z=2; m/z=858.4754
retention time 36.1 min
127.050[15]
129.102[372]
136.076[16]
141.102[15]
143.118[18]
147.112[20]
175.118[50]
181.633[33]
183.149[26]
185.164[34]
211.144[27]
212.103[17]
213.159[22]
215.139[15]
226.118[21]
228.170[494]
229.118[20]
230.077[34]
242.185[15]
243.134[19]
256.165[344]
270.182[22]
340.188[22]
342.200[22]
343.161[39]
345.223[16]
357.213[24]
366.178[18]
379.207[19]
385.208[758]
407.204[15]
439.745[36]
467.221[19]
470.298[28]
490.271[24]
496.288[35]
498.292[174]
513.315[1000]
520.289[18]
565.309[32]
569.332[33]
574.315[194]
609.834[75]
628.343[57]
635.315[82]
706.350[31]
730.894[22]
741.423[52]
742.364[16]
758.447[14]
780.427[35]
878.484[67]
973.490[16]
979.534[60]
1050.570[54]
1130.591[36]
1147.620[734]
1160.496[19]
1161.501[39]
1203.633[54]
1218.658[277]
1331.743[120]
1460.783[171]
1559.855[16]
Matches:
- [Carbamidomethyl]-VVEIAPATHLDPQLR: 0.85
Chemical formula: C76H126N22O23 | Calculated mass: 1714.9366 Da | Explained intensity: 91% | Cleavages seen: 12 of 14 | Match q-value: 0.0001 | Precursor neutral mass: 1714.936 Da | Order not shown by the fragments: P12-L14
Identified fragments: 129.102 -> a1, 175.118 -> y1, 215.139 -> int(EI-CO), 226.118 -> int(PQ), 228.170 -> a2, 229.118 -> int(VE), 243.134 -> int(EI), 256.165 -> b2, 342.200 -> int(VEI), 357.213 -> a3, 366.178 -> int(HLD), 385.208 -> b3, 407.204 -> int(PATH), 439.745 -> y7++, 467.221 -> int(THLD), 470.298 -> a4, 490.271 -> y8++, 496.288 -> y4-NH3, 498.292 -> b4, 513.315 -> y4, 520.289 -> int(PATHL), 565.309 -> y10-H2O++, 569.332 -> b5, 574.315 -> y10++, 609.834 -> y11++, 628.343 -> y5, 635.315 -> int(PATHLD), 730.894 -> y13++, 741.423 -> y6, 780.427 -> y14++, 878.484 -> y7, 979.534 -> y8, 1050.570 -> y9, 1130.591 -> y10-NH3, 1147.620 -> y10, 1203.633 -> b11, 1218.658 -> y11, 1331.743 -> y12, 1460.783 -> y13, 1559.855 -> y14

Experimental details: Biological source: Mus musculus. Experimental condition: material: keratinocytes; genotype: Cre-inducible TurboID-MAP3K1 transgenic. enzyme=trypsin. Mass spectrometer Orbitrap Eclipse, fragmentation HCD.